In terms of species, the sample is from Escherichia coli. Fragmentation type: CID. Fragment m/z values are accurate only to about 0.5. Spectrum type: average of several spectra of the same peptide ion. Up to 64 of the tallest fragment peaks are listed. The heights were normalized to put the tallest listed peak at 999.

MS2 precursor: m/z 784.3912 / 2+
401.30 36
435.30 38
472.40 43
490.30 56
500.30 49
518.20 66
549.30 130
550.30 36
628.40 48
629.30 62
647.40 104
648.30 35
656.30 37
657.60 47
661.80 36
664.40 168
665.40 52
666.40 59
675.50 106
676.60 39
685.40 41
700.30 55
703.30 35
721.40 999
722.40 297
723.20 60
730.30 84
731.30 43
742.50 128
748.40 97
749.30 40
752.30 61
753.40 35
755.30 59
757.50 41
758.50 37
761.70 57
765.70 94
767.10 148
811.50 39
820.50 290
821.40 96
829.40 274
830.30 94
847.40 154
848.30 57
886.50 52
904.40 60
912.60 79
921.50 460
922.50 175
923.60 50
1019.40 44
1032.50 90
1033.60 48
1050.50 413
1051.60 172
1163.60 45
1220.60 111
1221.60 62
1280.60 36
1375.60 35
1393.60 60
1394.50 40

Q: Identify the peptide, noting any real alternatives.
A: FAEGLETVGDNFLR, very strong

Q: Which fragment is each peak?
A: 435.30 (y3+ +FLR), 549.30 (y4+ +N), 664.40 (y5+ +D), 721.40 (y6+ +G), 820.50 (y7+ +V), 921.50 (y8+ +T), 1050.50 (y9+ +E), 1163.60 (y10+ +L), 1220.60 (y11+ +G), 675.50 (y12++ +E), 518.20 (b5+), 647.40 (b6+ +E), 748.40 (b7+ +T), 847.40 (b8+ +V), 1019.40 (b10+ +GD), 1280.60 (b12+ +NF), 1393.60 (b13+ +L), 703.30 (y6-H2O+), 1032.50 (y9-H2O+), 500.30 (b5-H2O+), 629.30 (b6-H2O+), 730.30 (b7-H2O+), 829.40 (b8-H2O+), 886.50 (b9-H2O+), 1375.60 (b13-H2O+), 490.30 (a5+), 550.30 (y4+ M+1), 648.30 (b6+ M+1), 665.40 (y5+ M+1), 722.40 (y6+ M+1), 731.30 (b7-H2O+ M+1), 749.30 (b7+ M+1), 821.40 (y7+ M+1), 830.30 (b8-H2O+ M+1), 848.30 (b8+ M+1), 922.50 (y8+ M+1), 1051.60 (y9+ M+1), 1221.60 (y11+ M+1), 1394.50 (b13+ M+1)

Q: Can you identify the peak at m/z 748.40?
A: The ion observed at m/z 748.40 is b7+. It represents the first 7 residues (FAEGLET), charge 1+.

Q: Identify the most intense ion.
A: m/z 721.40 is y6+: the last 6 residues (GDNFLR), charge 1+.